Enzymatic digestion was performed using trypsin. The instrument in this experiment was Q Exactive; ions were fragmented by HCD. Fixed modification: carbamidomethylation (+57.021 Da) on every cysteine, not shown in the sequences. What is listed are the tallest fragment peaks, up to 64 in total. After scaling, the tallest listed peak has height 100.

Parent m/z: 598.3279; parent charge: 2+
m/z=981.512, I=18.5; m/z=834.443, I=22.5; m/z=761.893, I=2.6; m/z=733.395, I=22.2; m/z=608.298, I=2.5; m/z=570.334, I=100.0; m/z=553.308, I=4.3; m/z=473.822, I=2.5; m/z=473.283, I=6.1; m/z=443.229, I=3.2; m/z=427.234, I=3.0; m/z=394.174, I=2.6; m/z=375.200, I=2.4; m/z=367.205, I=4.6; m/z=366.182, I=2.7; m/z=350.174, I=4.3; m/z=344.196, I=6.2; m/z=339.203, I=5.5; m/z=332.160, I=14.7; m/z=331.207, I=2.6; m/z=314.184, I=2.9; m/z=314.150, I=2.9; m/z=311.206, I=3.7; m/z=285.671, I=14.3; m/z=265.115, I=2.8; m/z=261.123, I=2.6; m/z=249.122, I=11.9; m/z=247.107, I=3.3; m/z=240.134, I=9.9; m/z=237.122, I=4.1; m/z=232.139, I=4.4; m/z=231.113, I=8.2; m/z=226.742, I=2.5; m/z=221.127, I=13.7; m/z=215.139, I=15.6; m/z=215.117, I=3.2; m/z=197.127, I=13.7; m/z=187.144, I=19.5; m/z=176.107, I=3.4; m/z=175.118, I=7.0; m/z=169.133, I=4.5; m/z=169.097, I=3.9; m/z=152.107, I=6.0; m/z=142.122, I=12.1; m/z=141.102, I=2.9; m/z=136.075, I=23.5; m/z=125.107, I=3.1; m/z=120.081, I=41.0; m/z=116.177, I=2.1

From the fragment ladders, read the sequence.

At charge 2+, a precursor m/z of 598.3279 gives a neutral mass of 1194.641 Da.

Reading the y ions from the C-terminus, with water plus a proton (19.018) as the start:
y1 175.118: +156.100 = R
y2 232.139: +57.021 = G
y3 331.207: +99.068 = V
y5 473.283: +142.076 = possibly A + A
y6 570.334: +97.051 = P
y7 733.395: +163.061 = Y
y8 834.443: +101.048 = T
y9 981.512: +147.069 = F
Last y -> MH+ (whole peptide): 214.14 = perhaps L/I + T (order unknown)

These steps get as far as [gap 214.14]FTYP[gap 142.076]VGR, leaving the gaps open.

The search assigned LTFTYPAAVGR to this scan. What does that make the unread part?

LT weighs 214.132, for the gap of 214.14.
AA weighs 142.074, for the gap of 142.076.
Total: 1194.640 Da calculated, 1194.641 Da from the precursor.

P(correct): 99%
Marked peaks:
- Imm-F, 120.081
- Imm-Y, 136.075
- PA-CO internal, 141.102
- PA internal, 169.097
- y1, 175.118
- a2, 187.144
- b2-H2O, 197.127
- b2, 215.139
- TF-CO internal, 221.127
- TF-H2O internal, 231.113
- y2, 232.139
- TY-CO internal, 237.122
- PAA internal, 240.134
- TY-H2O internal, 247.107
- TF internal, 249.122
- YP internal, 261.123
- TY internal, 265.115
- y6 2+, 285.671
- y3-NH3, 314.184
- y3, 331.207
- YPA internal, 332.160
- PAAV internal, 339.203
- b3-H2O, 344.196
- y7 2+, 367.205
- y5, 473.283
- y6-NH3, 553.308
- y6, 570.334
- y7, 733.395
- y8, 834.443
- y9, 981.512